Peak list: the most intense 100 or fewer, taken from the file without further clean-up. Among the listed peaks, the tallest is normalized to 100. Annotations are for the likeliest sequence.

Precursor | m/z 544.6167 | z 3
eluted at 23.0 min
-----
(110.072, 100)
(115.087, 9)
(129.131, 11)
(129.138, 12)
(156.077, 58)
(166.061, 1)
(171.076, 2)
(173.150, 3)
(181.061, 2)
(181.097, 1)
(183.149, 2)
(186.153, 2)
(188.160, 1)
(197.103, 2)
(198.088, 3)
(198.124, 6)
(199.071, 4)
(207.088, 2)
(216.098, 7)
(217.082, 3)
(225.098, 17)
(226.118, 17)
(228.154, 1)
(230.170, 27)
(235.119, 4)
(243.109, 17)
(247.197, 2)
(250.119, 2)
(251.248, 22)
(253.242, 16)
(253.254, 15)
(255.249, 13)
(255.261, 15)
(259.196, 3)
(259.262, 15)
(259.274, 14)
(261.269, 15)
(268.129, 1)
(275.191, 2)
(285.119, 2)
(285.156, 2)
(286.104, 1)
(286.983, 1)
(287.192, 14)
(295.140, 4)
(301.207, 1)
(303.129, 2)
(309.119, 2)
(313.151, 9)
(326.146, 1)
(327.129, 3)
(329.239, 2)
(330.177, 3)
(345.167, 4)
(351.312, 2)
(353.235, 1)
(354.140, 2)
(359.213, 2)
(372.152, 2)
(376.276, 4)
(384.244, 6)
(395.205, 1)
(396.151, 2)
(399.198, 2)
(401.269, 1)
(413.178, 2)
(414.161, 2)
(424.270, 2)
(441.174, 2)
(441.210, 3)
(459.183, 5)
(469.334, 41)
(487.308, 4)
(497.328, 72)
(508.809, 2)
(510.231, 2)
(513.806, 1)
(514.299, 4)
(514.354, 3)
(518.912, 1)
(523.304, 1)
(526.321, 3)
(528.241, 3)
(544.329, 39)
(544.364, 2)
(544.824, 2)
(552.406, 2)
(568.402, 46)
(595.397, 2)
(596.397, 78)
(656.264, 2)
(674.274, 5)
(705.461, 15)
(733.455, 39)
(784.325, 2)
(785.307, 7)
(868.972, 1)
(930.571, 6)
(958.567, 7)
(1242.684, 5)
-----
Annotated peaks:
y1 +H	156.08
y2 +S	243.11
y3 +Q[+0.9840]	372.15
y4 +S	459.18
y6 +SQ	674.27
b1 +[+229.1629]-G	287.19
b2 +P	384.24
b3 +L	497.33
b4 +V	596.40
b5 +H	733.46
b7 +PQ	958.57
b8^2 +S	523.30
y2-H2O	225.10
y3-H2O	354.14
y4-H2O	441.17
y5-H2O^2	285.12
y6-H2O	656.26
y7-H2O	784.33
y7-NH3	785.31
b8-H2O^2	514.30
b10-H2O	1242.68
a1	259.20
a3	469.33
a4	568.40
a5	705.46
a7	930.57
int(QS-H2O)	198.09
int(PQ-CO)	198.12
int(SQ[+0.9840]-H2O)	199.07
int(QS)	216.10
int(SQ[+0.9840])	217.08
int(PQ)	226.12
int(HP)	235.12
int(PQS-H2O)	295.14
int(SQS)	303.13
int(PQS)	313.15
int(PQSQ)	441.21
int(PQSQS)	528.24
Imm-H	110.07
cleaved tag	230.17
reporter ion	129.13
reporter ion	129.14
Possible peptides:
1. [+229.1629]-GPLVHPQSQSQ[+0.9840]SH | 99%
PTMs: a TMT 6/10/11-plex tag on the N-terminus and deamidation on Q11; Elemental formula: C67[13C]4H111N20[15N]O23; Calculated monoisotopic mass: 1630.8266 Da; Precursor error: +1.0 ppm; Bonds covered: 11 of 12; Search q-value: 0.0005; Protein's organism: Pisum sativum; Measured neutral mass: 1630.828 Da; Stretches of unproven order: P6-Q7

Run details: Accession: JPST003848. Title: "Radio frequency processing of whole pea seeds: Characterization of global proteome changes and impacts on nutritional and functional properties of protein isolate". The biological material was derived from Lathyrus oleraceus subsp. oleraceus. Recorded for this sample: material: seed protein isolate. The protease used was trypsin. Instrument used: Q Exactive.